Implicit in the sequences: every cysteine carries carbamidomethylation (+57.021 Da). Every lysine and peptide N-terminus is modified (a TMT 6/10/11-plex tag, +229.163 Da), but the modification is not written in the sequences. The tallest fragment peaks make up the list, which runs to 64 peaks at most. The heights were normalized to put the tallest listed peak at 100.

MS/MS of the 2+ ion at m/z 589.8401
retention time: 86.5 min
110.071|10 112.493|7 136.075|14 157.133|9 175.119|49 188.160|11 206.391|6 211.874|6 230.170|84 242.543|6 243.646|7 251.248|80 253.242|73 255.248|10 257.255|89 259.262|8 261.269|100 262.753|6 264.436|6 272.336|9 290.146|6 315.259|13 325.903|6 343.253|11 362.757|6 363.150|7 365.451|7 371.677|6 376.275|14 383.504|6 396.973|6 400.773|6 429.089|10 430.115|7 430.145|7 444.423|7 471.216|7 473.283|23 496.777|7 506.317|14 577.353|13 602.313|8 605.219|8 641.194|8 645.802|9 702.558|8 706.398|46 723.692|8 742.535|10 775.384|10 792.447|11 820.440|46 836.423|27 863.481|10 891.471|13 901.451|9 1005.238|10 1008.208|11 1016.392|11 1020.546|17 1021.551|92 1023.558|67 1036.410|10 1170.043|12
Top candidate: IYAENAIR
Assignment confidence: 98%
Alternatives: none in contention
Molecular formula: C50[13C]4H88N13[15N]O15
Calculated monoisotopic mass: 1177.6658 Da
Precursor mass error: -0.1 ppm
Matched intensity: 30%
Backbone bonds with an ion: 7 of 7
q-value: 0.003
Protein match: Charged multivesicular body protein 1 (MGAL_10B039474, A0A8B6G3E3)
Location: 47-54
Precursor neutral mass: 1177.666 Da
Stretches of unproven order: none
Interpreted peaks:
175.12: y1
473.28: y4
836.42: y7
343.25: b1
506.32: b2
577.35: b3
706.40: b4
820.44: b5
891.47: b6
315.26: a1
792.45: a5
863.48: a6
136.08: imm Y
230.17: whole tag

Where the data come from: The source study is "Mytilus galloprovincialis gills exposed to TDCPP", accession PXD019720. Derived from Mytilus galloprovincialis. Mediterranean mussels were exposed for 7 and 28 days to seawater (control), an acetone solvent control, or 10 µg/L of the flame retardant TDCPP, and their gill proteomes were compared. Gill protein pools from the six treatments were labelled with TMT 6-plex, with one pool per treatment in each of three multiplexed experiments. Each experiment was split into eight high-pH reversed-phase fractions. Sample details: run type: fraction series; material: gills; mixed conditions: control, solvent control (acetone) and TDCPP 10 µg/L at 7 and 28 days; extract: high pH reversed-phase peptide fraction; fraction: fraction 3. Digestion: trypsin. Acquisition instrument: LTQ Orbitrap Elite.